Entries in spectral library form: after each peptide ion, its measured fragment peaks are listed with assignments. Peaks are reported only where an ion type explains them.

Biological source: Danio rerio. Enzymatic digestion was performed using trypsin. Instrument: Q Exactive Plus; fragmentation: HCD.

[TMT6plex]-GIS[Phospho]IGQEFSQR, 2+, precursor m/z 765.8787
[
716.886 ... 100 precursor-H3PO4++
230.169 ... 15 tag ion
175.118 ... 9 y1
469.295 ... 6 b3-H3PO4
287.190 ... 5 b1
964.480 ... 5 y8
537.275 ... 5 y4
896.499 ... 4 b7-H3PO4
1033.500 ... 4 y9-H3PO4
120.080 ... 4 immonium F
400.273 ... 4 b2
582.377 ... 4 b4-H3PO4
372.278 ... 4 a2
851.399 ... 4 y7
112.087 ... 2 immonium R-NH3
]
Probability correct: 99%